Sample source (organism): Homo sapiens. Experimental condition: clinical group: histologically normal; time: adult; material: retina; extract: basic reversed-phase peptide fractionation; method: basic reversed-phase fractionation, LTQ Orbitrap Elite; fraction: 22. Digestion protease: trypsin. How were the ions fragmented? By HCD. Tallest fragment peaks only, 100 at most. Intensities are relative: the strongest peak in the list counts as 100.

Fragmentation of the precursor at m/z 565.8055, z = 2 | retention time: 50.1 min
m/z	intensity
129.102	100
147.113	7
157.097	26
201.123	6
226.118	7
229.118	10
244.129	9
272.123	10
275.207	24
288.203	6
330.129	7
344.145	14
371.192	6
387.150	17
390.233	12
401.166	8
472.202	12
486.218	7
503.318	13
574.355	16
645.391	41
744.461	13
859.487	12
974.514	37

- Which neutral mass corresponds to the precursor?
  M = (m/z − 1.00728) × 2 = 1129.596 Da.

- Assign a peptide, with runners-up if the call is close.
  [+43.0058]-IDDVAALDKK, 99%

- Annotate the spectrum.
  129.102  a(1)
147.113  y(1)
157.097  b(1)
201.123  LD-CO internal
229.118  LD internal
244.129  a(2)
272.123  b(2)
275.207  y(2)
330.129  DDV internal
371.192  AALD internal
387.150  b(3)
390.233  y(3)
401.166  DDVA internal
486.218  b(4)
503.318  y(4)
574.355  y(5)
645.391  y(6)
744.461  y(7)
859.487  y(8)
974.514  y(9)

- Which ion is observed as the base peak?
  You are looking at a(1) at m/z 129.102, which corresponds to the first residue (I), charge 1+, minus CO.

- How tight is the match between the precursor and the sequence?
  Calculated m/z 565.8062 implies an error of -1.3 ppm.

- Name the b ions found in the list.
  b1, b2, b3 and b4.

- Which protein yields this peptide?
  Glycogen phosphorylase, liver form (PYGL, P06737), residues 716 to 725.